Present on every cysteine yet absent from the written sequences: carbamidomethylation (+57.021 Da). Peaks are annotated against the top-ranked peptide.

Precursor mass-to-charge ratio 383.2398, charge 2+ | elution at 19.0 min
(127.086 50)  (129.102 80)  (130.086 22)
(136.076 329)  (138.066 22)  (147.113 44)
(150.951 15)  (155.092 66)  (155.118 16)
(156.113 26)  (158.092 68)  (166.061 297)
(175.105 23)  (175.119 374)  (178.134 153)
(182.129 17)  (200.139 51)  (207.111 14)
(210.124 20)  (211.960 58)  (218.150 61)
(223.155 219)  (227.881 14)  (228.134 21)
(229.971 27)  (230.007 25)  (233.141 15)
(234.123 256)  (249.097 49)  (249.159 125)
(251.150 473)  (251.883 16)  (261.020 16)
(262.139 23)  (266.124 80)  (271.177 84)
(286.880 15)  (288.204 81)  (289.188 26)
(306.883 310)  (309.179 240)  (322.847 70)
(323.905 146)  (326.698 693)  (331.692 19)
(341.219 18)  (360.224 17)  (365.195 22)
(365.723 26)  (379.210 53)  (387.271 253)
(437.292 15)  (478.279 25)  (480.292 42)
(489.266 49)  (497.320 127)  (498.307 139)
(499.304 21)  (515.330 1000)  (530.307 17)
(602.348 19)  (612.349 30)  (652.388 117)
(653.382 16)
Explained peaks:
- y(1), 175.119
- y(2), 288.204
- y(3), 387.271
- y(5), 515.330
- y(6), 652.388
- y(6)++, 326.698
- b(2), 251.150
- b(4), 379.210
- b(5), 478.279
- y(1)-NH3, 158.092
- y(2)-NH3, 271.177
- y(5)-NH3, 498.307
- b(2)-H2O, 233.141
- a(2), 223.155
- internal AGV, 228.134
- internal HAG, 266.124
- internal AGVL, 341.219
- internal HAGV, 365.195
Top candidate: LHAGVLR, probability 98%
Precursor mass error: -0.9 ppm; Explained intensity: 54%; Cleavages seen: 5 of 6; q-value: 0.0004; Order not shown by the fragments: A3-G4

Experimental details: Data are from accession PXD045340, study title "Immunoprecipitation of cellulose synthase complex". The sample derives from Arabidopsis thaliana. Recorded for this sample: material: seedlings; genotype: expressing LTi6b-GFP; treatment: control bait LTi6b-GFP; time: 10 days old; extract: GFP-Trap immunoprecipitation, on-bead trypsin digest. Proteolysis was carried out with trypsin. Spectra were acquired by HCD fragmentation; the instrument was Q Exactive.